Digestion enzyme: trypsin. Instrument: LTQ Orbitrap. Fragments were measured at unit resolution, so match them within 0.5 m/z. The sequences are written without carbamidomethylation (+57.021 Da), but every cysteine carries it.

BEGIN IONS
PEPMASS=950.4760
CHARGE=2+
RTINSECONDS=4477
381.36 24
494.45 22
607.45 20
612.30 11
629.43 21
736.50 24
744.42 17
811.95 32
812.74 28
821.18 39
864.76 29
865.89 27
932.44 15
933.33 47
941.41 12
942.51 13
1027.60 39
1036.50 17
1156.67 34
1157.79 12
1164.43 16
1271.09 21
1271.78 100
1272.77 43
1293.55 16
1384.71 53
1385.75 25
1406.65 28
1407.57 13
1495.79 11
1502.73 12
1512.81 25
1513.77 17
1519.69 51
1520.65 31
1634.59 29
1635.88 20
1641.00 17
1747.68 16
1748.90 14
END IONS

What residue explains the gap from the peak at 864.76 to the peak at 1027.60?
Subtraction gives 162.84, which matches the residue mass of tyrosine (Y) (163.06).

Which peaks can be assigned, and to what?
y3 381.36
y4 494.45
y5 607.45
y6 736.50
y7 864.76
y8 1027.60
y9 1156.67
y10 1271.78
y11 1384.71
y12 1512.81
y13 1641.00
y13 2+ 821.18
b5 629.43
b6 744.42
b8 1036.50
b9 1164.43
b10 1293.55
b11 1406.65
b12 1519.69
b13 1634.59
b14 1747.68
y12-NH3 1495.79
y13-H2O 2+ 811.95
b5-NH3 612.30
b12-NH3 1502.73
p-H2O 2+ 941.41
y9 iso1 1157.79
y10 iso1 1272.77
y11 iso1 1385.75
b11 iso1 1407.57
y12 iso1 1513.77
b12 iso1 1520.65

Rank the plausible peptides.
  MQQQLDEYQELLDIK[Label:13C(6)] [high]

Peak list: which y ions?
y3, y4, y5, y6, y7, y8, y9, y10, y11, y12 and y13.

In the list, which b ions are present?
b5, b6, b8, b9, b10, b11, b12, b13 and b14.